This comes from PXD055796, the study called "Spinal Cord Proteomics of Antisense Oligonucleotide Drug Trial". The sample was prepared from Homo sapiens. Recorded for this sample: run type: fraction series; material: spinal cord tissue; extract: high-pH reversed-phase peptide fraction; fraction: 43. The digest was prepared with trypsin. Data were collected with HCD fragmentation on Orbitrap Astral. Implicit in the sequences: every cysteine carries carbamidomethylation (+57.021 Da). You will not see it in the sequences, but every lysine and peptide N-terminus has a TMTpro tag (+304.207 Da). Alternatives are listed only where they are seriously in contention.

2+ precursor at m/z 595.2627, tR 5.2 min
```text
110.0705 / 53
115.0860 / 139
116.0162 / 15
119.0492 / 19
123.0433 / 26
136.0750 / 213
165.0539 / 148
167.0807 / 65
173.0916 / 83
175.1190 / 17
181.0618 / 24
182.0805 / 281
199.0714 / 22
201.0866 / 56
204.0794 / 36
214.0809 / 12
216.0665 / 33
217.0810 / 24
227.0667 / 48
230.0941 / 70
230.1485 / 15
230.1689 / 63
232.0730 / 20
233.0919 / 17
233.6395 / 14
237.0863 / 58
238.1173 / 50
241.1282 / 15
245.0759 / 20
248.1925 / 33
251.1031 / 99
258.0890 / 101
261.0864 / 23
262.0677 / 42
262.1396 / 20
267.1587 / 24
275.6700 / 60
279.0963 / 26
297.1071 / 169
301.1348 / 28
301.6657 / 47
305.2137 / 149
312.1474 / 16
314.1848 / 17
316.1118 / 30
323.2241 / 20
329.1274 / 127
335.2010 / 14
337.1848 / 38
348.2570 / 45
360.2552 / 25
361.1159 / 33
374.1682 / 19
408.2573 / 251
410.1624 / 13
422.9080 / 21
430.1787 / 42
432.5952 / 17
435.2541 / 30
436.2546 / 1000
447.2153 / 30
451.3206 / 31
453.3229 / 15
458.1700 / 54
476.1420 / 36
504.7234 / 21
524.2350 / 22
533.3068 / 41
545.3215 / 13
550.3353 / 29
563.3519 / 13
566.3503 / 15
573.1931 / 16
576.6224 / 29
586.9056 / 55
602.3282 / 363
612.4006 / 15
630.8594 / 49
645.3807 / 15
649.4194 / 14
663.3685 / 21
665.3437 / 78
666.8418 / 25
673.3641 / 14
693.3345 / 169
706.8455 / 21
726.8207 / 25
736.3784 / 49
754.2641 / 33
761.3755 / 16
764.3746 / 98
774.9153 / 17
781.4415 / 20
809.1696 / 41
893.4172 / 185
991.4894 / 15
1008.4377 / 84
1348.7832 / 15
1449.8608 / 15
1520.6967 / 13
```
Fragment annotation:
136.0750: imm Y
173.0916: internal AE-CO
182.0805: y(1)+
201.0866: internal AE
204.0794: internal CA-CO
217.0810: internal ED-CO
227.0667: internal ED-H2O
230.0941: internal PC-CO
232.0730: internal CA
245.0759: internal ED
258.0890: internal PC
279.0963: y(2)-H2O+
297.1071: y(2)+
305.2137: whole tag
316.1118: internal AED
329.1274: internal PCA
361.1159: internal CAE
408.2573: a(1)+
436.2546: b(1)+
458.1700: internal PCAE
476.1420: internal CAED
533.3068: b(2)+
573.1931: internal PCAED
665.3437: a(3)+
693.3345: b(3)+
736.3784: a(4)+
754.2641: y(6)+
764.3746: b(4)+
893.4172: b(5)+
1008.4377: b(6)+
Interpretation: MPCAEDY (confidence 98%)
Precursor error: -0.6 ppm
Bonds covered: 6 of 6
Protein match: Albumin (ALB, P02768)
Location: 470-476
Organism: Homo sapiens
Observed mass: 1188.511 Da
Termini: one end was not made by the enzyme